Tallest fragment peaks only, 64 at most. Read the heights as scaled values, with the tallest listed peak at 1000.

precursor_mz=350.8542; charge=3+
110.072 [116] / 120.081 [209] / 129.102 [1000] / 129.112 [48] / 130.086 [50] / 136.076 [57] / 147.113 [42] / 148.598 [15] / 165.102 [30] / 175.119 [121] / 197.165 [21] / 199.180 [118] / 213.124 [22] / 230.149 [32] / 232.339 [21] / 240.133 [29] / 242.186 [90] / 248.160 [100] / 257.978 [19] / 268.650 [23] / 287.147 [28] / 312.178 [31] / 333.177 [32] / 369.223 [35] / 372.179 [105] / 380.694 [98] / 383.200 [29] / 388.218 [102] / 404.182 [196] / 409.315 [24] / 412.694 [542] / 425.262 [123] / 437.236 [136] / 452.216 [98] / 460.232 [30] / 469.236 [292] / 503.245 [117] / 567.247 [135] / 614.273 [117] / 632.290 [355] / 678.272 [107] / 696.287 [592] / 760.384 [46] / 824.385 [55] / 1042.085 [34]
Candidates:
  LLKEDGM(+15.99)TK - 0.99
Mods: oxidation on M7
Chemical formula: C44H79N11O16S
Calculated mass: 1049.5427 Da
Mass error: -1.8 ppm
Share of listed intensity explained: 77%
Cleavages seen: 7 of 8
From protein: Zinc finger FYVE domain-containing protein 9 (ZFYVE9, O95405)
Protein positions: 1353-1361
Residues whose order the peaks leave open: G6-M7
Peak identities:
110.072 [116] n/a / 120.081 [209] n/a / 129.102 [1000] y1-H2O / 129.112 [48] n/a / 130.086 [50] y1-NH3 / 136.076 [57] n/a / 147.113 [42] y1 / 148.598 [15] n/a / 165.102 [30] n/a / 175.119 [121] n/a / 197.165 [21] n/a / 199.180 [118] a2 / 213.124 [22] n/a / 230.149 [32] y2-H2O / 232.339 [21] n/a / 240.133 [29] n/a / 242.186 [90] int LK / 248.160 [100] y2 / 257.978 [19] n/a / 268.650 [23] n/a / 287.147 [28] n/a / 312.178 [31] n/a / 333.177 [32] n/a / 369.223 [35] n/a / 372.179 [105] n/a / 380.694 [98] y7-CH4SO(2+) / 383.200 [29] n/a / 388.218 [102] y4-CH4SO / 404.182 [196] y7-NH3(2+) / 409.315 [24] n/a / 412.694 [542] y7(2+) / 425.262 [123] n/a / 437.236 [136] y8-CH4SO(2+) / 452.216 [98] y4 / 460.232 [30] y8-H2O(2+) / 469.236 [292] y8(2+) / 503.245 [117] y5-CH4SO / 567.247 [135] y5 / 614.273 [117] n/a / 632.290 [355] y6-CH4SO / 678.272 [107] y6-H2O / 696.287 [592] y6 / 760.384 [46] y7-CH4SO / 824.385 [55] y7 / 1042.085 [34] n/a

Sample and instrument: Sample source (organism): Homo sapiens. Protease used: trypsin. Fragmentation was done with HCD.